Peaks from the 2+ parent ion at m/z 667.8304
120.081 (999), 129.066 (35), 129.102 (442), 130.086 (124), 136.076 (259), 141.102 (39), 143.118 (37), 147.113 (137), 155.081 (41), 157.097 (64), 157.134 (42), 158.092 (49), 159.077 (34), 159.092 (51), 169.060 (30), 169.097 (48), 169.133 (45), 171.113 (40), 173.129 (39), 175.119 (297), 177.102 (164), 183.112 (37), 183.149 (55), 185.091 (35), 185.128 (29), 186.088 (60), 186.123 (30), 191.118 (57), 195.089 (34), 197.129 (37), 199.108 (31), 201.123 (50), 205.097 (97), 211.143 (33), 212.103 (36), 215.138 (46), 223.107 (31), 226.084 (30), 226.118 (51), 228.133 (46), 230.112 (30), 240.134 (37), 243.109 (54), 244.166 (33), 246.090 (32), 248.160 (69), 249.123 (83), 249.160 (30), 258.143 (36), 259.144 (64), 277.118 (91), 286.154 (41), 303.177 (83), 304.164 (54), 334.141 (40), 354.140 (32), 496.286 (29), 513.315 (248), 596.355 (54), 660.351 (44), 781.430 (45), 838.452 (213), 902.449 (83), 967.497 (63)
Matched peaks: 120.08 imm. F | 129.10 a2 | 157.10 b2 | 158.09 y1-NH3 | 175.12 y1 | 177.10 int GF-CO | 183.15 int PL-CO | 186.09 int GQ | 205.10 int GF | 211.14 int PL | 243.11 int GGQ | 249.12 int FE-CO | 277.12 int FE | 286.15 b3-H2O | 303.18 y2 | 304.16 b3 | 334.14 int GFE | 496.29 y4-NH3 | 513.32 y4 | 596.36 y5-CH4SO | 660.35 y5 | 781.43 y7-CH4SO | 838.45 y8-CH4SO | 902.45 y8 | 967.50 y9-CH4SO
ID: VGFEGGQM(ox)PLQR, secure
Modified residues: oxidation on M8
Formula: C57H91N17O18S
Matched intensity: 64%
Observed mass: 1333.646 Da

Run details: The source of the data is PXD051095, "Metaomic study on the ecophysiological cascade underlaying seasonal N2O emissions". The sample: organism: wastewater treatment plant microbial community; extract: total protein, tryptic peptides. The digesting enzyme was trypsin. The instrument in this experiment was Q Exactive Plus; ions were fragmented by HCD.